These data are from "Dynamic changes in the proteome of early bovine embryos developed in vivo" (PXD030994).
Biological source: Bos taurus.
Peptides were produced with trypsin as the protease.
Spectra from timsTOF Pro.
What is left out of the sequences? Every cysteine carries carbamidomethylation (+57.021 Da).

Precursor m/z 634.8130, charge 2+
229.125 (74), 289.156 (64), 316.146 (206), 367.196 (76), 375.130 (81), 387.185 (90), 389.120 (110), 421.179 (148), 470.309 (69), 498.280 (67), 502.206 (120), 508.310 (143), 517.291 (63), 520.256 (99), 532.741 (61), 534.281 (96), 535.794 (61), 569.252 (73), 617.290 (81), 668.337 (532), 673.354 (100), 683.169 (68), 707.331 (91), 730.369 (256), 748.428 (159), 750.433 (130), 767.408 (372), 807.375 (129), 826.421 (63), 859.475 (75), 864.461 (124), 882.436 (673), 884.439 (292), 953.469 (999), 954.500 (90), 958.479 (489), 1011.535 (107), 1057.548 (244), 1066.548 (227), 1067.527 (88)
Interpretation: SDLADVCLFTK (almost certain)
Modified residues: only the fixed ones
Elemental formula: C55H89N13O19S
Error: -0.3 ppm
Matched intensity: 50%
Bond coverage: 6 of 10
Stretches of unproven order: S1-D2, L8-K11
Peak annotations:
229.125 74 n/a
289.156 64 n/a
316.146 206 b3
367.196 76 n/a
375.130 81 int(DVC)
387.185 90 b4
389.120 110 n/a
421.179 148 n/a
470.309 69 n/a
498.280 67 n/a
502.206 120 b5
508.310 143 y4
517.291 63 n/a
520.256 99 int(VCLF)
532.741 61 n/a
534.281 96 n/a
535.794 61 n/a
569.252 73 n/a
617.290 81 n/a
668.337 532 y5
673.354 100 n/a
683.169 68 n/a
707.331 91 n/a
730.369 256 n/a
748.428 159 n/a
750.433 130 n/a
767.408 372 y6
807.375 129 n/a
826.421 63 n/a
859.475 75 n/a
864.461 124 n/a
882.436 673 y7
884.439 292 n/a
953.469 999 y8
954.500 90 n/a
958.479 489 n/a
1011.535 107 n/a
1057.548 244 n/a
1066.548 227 y9
1067.527 88 n/a